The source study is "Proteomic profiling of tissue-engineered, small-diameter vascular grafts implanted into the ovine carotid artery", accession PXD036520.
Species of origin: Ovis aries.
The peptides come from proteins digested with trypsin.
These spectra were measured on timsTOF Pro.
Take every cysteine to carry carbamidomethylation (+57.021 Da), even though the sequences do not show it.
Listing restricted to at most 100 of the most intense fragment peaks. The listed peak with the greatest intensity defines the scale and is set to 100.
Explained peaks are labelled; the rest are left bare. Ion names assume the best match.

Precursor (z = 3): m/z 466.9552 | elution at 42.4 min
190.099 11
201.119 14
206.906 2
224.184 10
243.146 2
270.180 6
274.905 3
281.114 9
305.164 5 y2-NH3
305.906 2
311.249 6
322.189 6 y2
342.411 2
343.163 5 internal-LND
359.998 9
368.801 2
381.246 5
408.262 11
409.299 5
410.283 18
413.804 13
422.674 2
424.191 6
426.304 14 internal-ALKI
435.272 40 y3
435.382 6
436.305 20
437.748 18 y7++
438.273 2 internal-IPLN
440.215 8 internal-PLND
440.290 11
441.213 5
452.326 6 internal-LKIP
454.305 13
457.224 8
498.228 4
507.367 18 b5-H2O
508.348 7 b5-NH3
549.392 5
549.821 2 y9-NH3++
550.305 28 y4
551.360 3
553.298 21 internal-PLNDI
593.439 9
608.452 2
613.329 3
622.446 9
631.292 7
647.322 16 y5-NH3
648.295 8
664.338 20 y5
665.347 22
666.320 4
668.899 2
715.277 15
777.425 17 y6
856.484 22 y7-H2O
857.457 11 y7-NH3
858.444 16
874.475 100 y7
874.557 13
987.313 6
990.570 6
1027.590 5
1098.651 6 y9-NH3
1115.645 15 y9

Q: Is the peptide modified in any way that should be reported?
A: No reportable modification.

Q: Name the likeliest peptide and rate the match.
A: VALKIPLNDIFR
Estimated confidence: confident